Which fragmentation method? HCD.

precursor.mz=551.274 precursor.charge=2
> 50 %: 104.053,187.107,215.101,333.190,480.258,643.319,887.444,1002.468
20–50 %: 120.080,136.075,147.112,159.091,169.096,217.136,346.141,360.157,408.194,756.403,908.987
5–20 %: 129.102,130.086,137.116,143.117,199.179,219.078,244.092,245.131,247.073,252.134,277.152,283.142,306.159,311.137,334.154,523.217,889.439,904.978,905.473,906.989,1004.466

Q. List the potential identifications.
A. VDMIYFWK
Assignment confidence: almost certain

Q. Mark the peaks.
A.
mz,ion
104.053,imm(M)
120.080,imm(F)
129.102,y1-18
130.086,y1-17
136.075,imm(Y)
147.112,y1
159.091,imm(W)
187.107,a2
215.101,b2
217.136,int(MI-28)
219.078,int(DM-28)
245.131,int(MI)
247.073,int(DM)
277.152,int(IY)
283.142,int(YF-28)
306.159,int(FW-28)
311.137,int(YF)
333.190,y2
334.154,int(FW)
346.141,b3
360.157,int(DMI)
408.194,int(MIY)
480.258,y3
523.217,int(DMIY)
643.319,y4
756.403,y5
887.444,y6
1002.468,y7